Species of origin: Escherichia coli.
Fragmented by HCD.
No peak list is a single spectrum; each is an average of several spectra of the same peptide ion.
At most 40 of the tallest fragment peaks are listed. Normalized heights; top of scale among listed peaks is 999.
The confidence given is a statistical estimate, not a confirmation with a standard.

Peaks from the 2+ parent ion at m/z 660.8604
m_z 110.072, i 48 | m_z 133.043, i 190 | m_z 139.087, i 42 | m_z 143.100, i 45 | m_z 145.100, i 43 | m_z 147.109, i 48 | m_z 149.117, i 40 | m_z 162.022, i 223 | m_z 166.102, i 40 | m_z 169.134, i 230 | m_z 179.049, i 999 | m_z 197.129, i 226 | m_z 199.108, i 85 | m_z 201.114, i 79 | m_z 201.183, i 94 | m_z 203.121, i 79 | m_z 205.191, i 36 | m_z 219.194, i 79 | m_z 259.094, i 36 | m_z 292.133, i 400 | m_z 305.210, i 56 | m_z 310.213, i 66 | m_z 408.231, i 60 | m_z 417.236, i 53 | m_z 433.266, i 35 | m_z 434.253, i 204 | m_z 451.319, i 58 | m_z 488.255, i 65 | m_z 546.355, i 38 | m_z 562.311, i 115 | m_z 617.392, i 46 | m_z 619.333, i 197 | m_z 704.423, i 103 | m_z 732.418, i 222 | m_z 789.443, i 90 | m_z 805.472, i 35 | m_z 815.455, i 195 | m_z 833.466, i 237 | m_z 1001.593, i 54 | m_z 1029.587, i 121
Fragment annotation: y1 at 179.049; y2 at 292.133; y4 at 488.255; b1 at 434.253; b2 at 562.311; b3 at 619.333; b4 at 732.418; b5 at 833.466; b7 at 1029.587; b5-H2O at 815.455; a4 at 704.423; a5 at 805.472; a7 at 1001.593; internal PV-CO at 169.134; internal PV at 197.129; internal TP at 199.108; internal PVL at 310.213; C(cam) immonium at 133.043; tag ion at 305.210
Interpretation: (+304.21)-EQGLTPVLC(+57.02)
Probability correct: 99%
PTMs: an iTRAQ 8-plex tag on the N-terminus and carbamidomethylation on C9
Elemental formula: C50[13C]7H97N14[15N]O18S
Explained intensity: 74%
Protein: Triosephosphate isomerase (tpiA, P0A858)
Residues: 118-126
Taxon: Escherichia coli
Order not shown by the fragments: P6-V7